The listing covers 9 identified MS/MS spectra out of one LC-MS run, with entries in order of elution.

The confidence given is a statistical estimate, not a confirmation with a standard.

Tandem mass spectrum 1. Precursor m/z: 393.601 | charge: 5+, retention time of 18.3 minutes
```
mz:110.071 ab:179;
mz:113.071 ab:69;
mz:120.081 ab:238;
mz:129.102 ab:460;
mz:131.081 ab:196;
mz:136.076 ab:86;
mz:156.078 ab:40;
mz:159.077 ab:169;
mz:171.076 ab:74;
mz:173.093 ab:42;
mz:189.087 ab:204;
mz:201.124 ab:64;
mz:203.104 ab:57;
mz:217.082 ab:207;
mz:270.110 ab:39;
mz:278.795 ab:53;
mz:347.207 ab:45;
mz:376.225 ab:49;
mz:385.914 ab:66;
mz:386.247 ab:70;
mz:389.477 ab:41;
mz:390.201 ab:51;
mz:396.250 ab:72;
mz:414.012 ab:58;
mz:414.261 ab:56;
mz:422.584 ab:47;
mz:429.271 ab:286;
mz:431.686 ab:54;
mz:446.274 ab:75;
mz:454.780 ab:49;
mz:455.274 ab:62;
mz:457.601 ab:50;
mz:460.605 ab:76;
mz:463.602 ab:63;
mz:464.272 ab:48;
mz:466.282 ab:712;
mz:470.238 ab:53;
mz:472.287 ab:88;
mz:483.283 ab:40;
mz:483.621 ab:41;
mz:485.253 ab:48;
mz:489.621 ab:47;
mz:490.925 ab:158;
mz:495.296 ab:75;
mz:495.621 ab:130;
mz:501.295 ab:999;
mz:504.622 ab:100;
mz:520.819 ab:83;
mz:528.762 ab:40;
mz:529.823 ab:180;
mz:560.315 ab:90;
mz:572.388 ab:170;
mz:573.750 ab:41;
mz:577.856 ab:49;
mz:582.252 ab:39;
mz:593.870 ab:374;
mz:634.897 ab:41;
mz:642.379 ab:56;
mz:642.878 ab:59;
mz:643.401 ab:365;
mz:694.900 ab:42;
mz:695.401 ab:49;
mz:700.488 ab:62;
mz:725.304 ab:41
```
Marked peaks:
110.071 imm. H
136.076 imm. Y
173.093 y2-H2O
347.207 y3
390.201 precursor-NH3^5
431.686 b7^2
446.274 y4
560.315 y5
582.252 b10^2
725.304 b6
Candidates: {"HGTHEYHAETIKNVRTA": 0.90}
Intensity explained: 9%
Bonds covered: 6 of 16
Observed mass: 1962.969 Da

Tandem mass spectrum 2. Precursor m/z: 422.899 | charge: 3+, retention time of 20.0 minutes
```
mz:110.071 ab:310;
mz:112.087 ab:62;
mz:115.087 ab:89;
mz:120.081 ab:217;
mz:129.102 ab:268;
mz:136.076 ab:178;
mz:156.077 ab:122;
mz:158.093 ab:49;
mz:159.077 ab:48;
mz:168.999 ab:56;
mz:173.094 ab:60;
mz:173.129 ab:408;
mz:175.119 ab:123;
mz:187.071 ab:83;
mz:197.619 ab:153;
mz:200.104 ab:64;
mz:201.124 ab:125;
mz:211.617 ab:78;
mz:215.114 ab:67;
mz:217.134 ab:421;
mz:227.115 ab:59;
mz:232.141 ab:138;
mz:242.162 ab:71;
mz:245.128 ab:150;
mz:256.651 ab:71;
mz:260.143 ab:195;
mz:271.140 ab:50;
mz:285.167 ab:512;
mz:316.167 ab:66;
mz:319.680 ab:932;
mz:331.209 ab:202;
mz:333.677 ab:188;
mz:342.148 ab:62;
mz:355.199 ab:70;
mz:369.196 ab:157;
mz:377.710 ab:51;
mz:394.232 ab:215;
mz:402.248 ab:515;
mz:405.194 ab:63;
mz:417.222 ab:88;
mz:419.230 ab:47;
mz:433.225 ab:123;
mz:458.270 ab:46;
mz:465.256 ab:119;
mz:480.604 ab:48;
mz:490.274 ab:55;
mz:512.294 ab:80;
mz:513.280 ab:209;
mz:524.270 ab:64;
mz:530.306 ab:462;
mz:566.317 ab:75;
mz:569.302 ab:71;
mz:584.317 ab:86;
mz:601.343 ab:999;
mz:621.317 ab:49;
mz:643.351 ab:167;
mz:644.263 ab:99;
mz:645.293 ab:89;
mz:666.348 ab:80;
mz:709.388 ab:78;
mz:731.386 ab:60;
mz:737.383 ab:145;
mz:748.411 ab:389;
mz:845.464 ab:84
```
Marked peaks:
110.071 imm. H
112.087 imm. R-NH3
120.081 imm. F
158.093 y1-NH3
175.119 y1
200.104 internal AQ
211.617 b4^2
215.114 y2-NH3
217.134 internal PF-CO
232.141 y2
245.128 internal PF
260.143 b5^2
271.140 internal AQA
285.167 b3
316.167 internal PFA
331.209 y3
333.677 b6^2
369.196 b7^2
402.248 y4
417.222 precursor-NH3^3
433.225 b8^2
513.280 y5-NH3
530.306 y5
584.317 y6-NH3
601.343 y6
666.348 b6
709.388 a7
731.386 y7-NH3
737.383 b7
748.411 y7
845.464 y8
Candidates: {"GARHPFAQAVGR": 0.99}
Intensity explained: 60%
Bonds covered: 9 of 11
Observed mass: 1265.675 Da

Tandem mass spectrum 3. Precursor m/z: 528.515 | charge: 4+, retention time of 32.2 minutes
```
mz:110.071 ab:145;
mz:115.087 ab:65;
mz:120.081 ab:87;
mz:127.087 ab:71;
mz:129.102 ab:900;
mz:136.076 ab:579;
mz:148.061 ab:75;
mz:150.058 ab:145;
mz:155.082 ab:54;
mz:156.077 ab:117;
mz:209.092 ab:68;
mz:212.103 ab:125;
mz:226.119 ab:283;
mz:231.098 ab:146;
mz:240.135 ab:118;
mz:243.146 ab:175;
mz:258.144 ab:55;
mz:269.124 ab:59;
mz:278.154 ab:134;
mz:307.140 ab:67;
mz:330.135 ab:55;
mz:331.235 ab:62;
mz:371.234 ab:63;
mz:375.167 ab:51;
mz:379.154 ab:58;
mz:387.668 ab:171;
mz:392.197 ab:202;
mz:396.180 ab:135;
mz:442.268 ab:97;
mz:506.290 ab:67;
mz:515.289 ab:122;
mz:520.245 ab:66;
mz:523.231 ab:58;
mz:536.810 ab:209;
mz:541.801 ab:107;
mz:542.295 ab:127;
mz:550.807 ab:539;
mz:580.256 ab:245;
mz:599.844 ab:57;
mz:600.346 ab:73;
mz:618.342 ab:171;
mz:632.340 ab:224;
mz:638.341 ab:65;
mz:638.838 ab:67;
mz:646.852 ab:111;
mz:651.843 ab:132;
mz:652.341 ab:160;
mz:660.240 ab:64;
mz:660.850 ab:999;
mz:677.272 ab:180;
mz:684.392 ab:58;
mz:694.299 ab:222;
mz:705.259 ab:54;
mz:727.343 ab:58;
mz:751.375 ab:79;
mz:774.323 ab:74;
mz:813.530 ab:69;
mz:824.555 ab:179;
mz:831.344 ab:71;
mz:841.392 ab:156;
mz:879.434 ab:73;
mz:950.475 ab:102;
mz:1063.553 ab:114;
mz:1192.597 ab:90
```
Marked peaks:
127.087 internal GP-CO
136.076 imm. Y
150.058 y1
155.082 internal GP
212.103 internal PN
240.135 b2-H2O
243.146 internal NK
258.144 b2
269.124 internal GPN
278.154 y2
371.234 b3
375.167 y3-NH3
387.668 y7-NH3^2
392.197 y3
396.180 y7^2
442.268 b4
506.290 b9-H2O^2
515.289 b9^2
523.231 y4
541.801 b10-H2O^2
542.295 b10-NH3^2
550.807 b10^2
580.256 y5
632.340 b11^2
651.843 b12-H2O^2
652.341 b12-NH3^2
660.850 b12^2
677.272 y6-NH3
694.299 y6
774.323 y7-NH3
831.344 y8-NH3
Candidates: {"KELAQTTRTAYGPNGMNKM": 0.99}
Intensity explained: 58%
Bonds covered: 13 of 18
Observed mass: 2110.031 Da

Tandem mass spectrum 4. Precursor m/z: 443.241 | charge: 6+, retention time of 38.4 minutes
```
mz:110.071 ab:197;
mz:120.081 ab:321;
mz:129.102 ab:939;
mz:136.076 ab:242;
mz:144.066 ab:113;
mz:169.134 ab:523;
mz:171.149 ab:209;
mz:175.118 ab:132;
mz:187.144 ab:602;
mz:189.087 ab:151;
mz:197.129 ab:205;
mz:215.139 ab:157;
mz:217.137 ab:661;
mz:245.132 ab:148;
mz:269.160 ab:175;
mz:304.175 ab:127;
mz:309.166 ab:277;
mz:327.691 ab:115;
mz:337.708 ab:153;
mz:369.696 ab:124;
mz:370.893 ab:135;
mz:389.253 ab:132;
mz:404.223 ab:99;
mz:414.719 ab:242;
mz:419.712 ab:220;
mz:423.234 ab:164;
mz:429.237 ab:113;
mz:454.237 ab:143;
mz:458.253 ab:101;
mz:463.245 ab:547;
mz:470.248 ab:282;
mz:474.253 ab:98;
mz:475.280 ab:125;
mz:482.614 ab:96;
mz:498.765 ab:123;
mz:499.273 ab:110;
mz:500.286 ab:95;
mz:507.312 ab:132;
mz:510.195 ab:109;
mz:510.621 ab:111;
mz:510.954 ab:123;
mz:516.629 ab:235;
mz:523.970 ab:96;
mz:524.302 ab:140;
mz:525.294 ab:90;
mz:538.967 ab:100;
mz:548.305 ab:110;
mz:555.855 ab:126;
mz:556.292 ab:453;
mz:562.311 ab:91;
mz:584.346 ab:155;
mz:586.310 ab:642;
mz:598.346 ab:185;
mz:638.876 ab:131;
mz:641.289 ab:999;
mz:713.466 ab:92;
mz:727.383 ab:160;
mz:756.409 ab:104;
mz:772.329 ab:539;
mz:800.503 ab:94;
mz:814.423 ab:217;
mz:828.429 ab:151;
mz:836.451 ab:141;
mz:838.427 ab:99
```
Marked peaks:
110.071 imm. H
120.081 imm. F
175.118 y1
189.087 a2
309.166 y8^3
414.719 y7^2
454.237 y8-H2O^2
463.245 y8^2
470.248 y4
498.765 y9^2
510.954 b13^3
598.346 y5
727.383 y6
828.429 y7
Candidates: {"DTNDRFLRKITIGQAPTEKGHTR": 0.90}
Intensity explained: 22%
Bonds covered: 8 of 22
Observed mass: 2653.402 Da

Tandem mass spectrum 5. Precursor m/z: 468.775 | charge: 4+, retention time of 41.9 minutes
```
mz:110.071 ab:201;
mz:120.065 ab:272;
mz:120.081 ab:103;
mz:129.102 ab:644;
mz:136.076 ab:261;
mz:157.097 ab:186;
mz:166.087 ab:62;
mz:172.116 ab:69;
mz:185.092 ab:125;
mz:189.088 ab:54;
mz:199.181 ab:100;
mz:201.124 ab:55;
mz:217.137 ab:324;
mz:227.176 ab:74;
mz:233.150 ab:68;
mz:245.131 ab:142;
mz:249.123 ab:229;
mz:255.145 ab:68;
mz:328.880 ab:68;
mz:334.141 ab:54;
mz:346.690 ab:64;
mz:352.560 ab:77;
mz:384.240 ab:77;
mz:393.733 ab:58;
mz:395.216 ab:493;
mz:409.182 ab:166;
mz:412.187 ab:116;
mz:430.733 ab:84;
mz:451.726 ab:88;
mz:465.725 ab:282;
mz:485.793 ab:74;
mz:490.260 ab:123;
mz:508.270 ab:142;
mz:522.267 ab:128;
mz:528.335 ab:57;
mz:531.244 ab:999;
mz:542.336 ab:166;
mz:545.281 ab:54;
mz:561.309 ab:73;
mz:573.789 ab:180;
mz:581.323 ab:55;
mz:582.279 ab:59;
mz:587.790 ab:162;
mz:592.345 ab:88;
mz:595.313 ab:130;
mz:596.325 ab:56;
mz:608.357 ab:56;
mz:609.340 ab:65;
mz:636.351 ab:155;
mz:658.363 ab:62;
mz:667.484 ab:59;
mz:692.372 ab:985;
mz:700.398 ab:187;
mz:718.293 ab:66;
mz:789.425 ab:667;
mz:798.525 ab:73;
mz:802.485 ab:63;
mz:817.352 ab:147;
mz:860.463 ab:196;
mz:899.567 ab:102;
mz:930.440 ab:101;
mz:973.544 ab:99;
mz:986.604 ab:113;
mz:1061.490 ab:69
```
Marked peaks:
136.076 imm. Y
157.097 a2
185.092 b2
346.690 y5^2
393.733 b7^2
395.216 y6^2
430.733 y7^2
542.336 b10^2
545.281 b5
592.345 y15^3
595.313 y4
658.363 b6
692.372 y5
789.425 y6
860.463 y7
973.544 y8
Candidates: {"PSTMKIKIIAPPERKY": 0.99}
Intensity explained: 35%
Bonds covered: 10 of 15
Observed mass: 1871.071 Da

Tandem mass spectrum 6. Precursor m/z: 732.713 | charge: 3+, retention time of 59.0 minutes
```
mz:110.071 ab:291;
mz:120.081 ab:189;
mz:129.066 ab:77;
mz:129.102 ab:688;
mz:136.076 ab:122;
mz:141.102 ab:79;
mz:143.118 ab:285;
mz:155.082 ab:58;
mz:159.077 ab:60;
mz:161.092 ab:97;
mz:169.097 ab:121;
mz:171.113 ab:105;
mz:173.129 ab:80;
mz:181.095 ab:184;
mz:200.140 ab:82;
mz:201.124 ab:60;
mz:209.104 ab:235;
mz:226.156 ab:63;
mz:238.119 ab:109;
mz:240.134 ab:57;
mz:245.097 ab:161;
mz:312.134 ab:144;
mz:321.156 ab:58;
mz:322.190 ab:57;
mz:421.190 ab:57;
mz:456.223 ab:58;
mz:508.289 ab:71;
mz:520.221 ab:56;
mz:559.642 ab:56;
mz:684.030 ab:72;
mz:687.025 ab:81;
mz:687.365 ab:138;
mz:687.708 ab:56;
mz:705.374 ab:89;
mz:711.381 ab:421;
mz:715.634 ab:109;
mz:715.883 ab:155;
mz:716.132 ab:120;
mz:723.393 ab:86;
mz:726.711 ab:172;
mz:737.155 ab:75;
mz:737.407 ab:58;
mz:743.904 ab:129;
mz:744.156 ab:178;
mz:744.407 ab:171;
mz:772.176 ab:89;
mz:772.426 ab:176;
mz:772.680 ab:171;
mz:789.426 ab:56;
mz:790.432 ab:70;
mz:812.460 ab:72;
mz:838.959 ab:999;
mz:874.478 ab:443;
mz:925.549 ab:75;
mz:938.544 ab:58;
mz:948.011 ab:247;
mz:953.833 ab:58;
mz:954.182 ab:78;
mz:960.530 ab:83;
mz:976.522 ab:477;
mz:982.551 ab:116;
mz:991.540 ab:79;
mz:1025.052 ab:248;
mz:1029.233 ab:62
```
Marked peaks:
120.081 imm. F
136.076 imm. Y
201.124 y2-H2O
238.119 b3-CH4SO
245.097 b2
456.223 b5-CH4SO
520.221 b5
711.381 precursor-CH4SO^3
726.711 precursor-H2O^3
790.432 y14^2
838.959 y15^2
874.478 y16^2
948.011 y17^2
960.530 y8-H2O
976.522 y18^2
1025.052 y19^2
Candidates: {"M[Oxidation]PGFAPLTSRGSQQYRALTV": 0.90}
Intensity explained: 41%
Bonds covered: 6 of 19
Observed mass: 2195.117 Da

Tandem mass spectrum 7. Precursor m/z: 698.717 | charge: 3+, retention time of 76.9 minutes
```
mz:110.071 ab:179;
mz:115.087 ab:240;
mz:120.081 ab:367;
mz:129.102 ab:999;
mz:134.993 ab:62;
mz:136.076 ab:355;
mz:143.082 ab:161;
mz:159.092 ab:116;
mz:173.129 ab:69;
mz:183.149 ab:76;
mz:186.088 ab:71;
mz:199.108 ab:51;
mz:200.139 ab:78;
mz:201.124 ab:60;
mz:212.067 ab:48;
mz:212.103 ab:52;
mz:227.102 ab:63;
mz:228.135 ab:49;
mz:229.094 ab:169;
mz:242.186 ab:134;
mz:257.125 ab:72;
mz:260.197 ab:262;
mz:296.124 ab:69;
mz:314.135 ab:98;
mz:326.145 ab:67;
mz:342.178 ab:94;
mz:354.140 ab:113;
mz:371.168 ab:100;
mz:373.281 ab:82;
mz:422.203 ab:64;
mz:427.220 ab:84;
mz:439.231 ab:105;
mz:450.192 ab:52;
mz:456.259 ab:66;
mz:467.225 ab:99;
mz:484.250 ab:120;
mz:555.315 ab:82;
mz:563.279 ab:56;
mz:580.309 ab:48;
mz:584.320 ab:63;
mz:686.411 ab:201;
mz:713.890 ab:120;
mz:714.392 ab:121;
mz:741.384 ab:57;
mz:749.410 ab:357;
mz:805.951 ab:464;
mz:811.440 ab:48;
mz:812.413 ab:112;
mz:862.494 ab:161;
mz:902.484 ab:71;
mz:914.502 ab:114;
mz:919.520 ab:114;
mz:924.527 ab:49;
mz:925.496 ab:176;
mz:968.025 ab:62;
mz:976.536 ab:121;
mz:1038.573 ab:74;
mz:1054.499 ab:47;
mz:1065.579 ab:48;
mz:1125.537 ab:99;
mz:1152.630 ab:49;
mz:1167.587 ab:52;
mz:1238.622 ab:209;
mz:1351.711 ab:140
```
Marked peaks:
115.087 a2
143.082 b2
242.186 y2-H2O
257.125 b3
260.197 y2
296.124 internal PSE-H2O
314.135 internal PSE
342.178 internal NNL
354.140 b4-NH3
371.168 b4
373.281 y3
427.220 internal PSEL
456.259 a5
467.225 b5-NH3
484.250 b5
555.315 internal PSELK
580.309 b6-NH3
686.411 y6
713.890 y13^2
714.392 y13^2+i
749.410 y14^2
805.951 y15^2
862.494 y16^2
914.502 y8
919.520 y17^2
968.025 y18-NH3^2
976.536 y18^2
Candidates: {"AANNLLAGLRGEPMPSELKL": 0.99}
Intensity explained: 45%
Bonds covered: 10 of 19
Observed mass: 2093.129 Da

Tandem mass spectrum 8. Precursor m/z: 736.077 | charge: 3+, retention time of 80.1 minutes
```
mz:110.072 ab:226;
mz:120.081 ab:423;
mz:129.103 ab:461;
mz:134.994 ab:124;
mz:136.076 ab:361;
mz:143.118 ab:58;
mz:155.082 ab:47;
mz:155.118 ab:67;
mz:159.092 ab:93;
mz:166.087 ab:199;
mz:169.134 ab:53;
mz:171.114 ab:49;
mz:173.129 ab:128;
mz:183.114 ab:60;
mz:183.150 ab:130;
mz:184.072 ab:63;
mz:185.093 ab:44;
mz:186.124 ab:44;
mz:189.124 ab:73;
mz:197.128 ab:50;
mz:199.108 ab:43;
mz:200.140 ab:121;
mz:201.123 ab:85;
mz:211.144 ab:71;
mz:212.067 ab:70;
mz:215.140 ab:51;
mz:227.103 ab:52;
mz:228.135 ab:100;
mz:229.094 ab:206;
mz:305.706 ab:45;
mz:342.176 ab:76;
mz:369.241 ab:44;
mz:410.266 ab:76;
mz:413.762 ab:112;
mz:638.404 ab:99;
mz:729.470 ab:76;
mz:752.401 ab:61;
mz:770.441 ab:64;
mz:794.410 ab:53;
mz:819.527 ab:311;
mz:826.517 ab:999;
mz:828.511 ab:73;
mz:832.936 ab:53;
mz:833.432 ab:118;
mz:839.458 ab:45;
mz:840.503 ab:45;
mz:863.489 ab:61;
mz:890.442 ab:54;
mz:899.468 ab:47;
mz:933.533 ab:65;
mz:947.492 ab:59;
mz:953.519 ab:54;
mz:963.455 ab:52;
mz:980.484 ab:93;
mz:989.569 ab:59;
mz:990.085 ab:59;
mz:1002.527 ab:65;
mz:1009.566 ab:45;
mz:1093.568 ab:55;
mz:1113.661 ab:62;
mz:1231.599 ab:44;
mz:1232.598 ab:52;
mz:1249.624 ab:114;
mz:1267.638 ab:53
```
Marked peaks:
110.072 imm. H
171.114 y2-H2O
189.124 y2
212.067 b2-NH3
229.094 b2
342.176 b3
413.762 y8^2
638.404 internal PSLRAI
729.470 y7
794.410 b7
826.517 y8
833.432 b8-H2O
839.458 b16^2
963.455 b9-NH3
980.484 b9
989.569 y19^2
1009.566 b19^2
1093.568 b10
1113.661 y11
1249.624 b12-H2O
1267.638 b12
Candidates: {"NNLTTLHGELSSLPSLRAIVA": 0.99}
Intensity explained: 39%
Bonds covered: 10 of 20
Observed mass: 2205.209 Da

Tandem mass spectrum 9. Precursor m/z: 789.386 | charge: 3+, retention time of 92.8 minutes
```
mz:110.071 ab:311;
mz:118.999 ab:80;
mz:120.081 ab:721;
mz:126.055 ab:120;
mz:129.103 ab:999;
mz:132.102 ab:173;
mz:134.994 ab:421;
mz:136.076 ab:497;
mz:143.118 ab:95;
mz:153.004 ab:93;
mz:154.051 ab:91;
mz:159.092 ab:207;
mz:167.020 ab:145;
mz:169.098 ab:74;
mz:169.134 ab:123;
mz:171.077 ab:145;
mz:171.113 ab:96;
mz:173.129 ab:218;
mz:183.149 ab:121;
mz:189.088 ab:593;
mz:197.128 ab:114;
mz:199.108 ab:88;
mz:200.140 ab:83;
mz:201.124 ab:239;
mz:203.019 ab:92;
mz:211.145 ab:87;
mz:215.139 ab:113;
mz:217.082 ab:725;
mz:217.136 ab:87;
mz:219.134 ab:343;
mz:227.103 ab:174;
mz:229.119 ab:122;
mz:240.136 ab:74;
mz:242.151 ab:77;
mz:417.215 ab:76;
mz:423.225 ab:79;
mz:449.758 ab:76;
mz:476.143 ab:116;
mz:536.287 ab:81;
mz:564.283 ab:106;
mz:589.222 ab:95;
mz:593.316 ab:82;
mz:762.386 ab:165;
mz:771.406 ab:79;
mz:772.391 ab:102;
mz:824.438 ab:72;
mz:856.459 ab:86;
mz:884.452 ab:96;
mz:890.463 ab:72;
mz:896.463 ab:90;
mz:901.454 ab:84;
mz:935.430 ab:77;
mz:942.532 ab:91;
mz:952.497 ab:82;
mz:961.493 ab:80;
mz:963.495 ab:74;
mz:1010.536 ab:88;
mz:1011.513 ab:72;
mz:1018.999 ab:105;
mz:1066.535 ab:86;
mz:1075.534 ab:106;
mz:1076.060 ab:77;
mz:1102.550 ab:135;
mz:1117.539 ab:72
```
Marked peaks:
120.081 imm. F
132.102 y1
136.076 imm. Y
189.088 a2
201.124 y2-H2O
217.082 b2
219.134 y2
476.143 internal DMND
961.493 y16^2
1018.999 y17^2
1066.535 y18-H2O^2
1075.534 y18^2
1102.550 y9
1117.539 b10
Candidates: {"SEIDMNDIKAFYQKMYGISL": 0.90}
Intensity explained: 38%
Bonds covered: 7 of 19
Observed mass: 2365.136 Da

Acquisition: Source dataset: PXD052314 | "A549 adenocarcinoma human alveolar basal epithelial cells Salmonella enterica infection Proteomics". Species in the dataset: Escherichia coli and Homo sapiens. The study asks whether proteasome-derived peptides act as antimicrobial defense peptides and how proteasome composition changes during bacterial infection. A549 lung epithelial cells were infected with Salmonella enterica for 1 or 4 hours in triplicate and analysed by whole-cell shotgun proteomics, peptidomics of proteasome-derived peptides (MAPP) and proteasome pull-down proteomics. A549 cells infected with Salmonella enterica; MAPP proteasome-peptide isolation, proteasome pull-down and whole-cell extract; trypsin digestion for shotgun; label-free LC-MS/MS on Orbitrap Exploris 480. Recorded for this sample: strain: A549; material: cells. Enzyme field: none; sample not digested. The measurements used Orbitrap Exploris 480 as the mass spectrometer and HCD for fragmentation.